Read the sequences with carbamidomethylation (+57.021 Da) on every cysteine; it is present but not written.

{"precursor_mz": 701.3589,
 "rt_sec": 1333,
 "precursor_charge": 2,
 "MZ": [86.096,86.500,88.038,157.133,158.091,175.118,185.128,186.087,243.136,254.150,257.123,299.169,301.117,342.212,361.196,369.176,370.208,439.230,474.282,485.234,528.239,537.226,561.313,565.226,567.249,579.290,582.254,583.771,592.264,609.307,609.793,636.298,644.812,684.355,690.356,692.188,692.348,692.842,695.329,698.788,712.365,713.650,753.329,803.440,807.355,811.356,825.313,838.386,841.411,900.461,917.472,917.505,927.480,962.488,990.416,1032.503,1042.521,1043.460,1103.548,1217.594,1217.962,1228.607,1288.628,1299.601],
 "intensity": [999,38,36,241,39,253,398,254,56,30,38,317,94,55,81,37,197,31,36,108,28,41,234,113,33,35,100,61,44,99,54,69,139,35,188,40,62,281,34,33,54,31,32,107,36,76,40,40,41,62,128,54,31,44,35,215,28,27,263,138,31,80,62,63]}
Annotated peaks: 175.118 y1+ +R | 361.196 y2+ +W | 474.282 y3+ +I | 561.313 y4+ +S | 690.356 y5+ +E | 803.440 y6+ +L | 917.472 y7+ +N | 1032.503 y8+ +D | 1103.548 y9+ +A | 1217.594 y10+ +N | 609.307 y10++ | 1288.628 y11+ +A | 644.812 y11++ | 185.128 b2+ +IA | 299.169 b3+ +N | 370.208 b4+ +A | 485.234 b5+ +D | 712.365 b7+ +NL | 841.411 b8+ +E | 158.091 y1-NH3+ | 900.461 y7-NH3+ | 636.298 y11-NH3++ | 582.254 b6-NH3+ | 695.329 b7-NH3+ | 157.133 a2+ | 342.212 a4+ | 692.348 precursor-H2O++ | 692.842 precursor-NH3++ | 186.087 AN internal | 257.123 ANA internal | 86.096 imm. L/I | 88.038 imm. D
ID: IANADNLESIWR
Confidence: 0.99
Other candidates: n/a
Modifications: none; Monoisotopic mass: 1400.7048 Da; Precursor mass error: -1.1 ppm; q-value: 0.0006; Neutral mass: 1400.703 Da; Residues whose order the peaks leave open: none

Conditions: The digestion used trypsin. Peptide fragmentation: CID.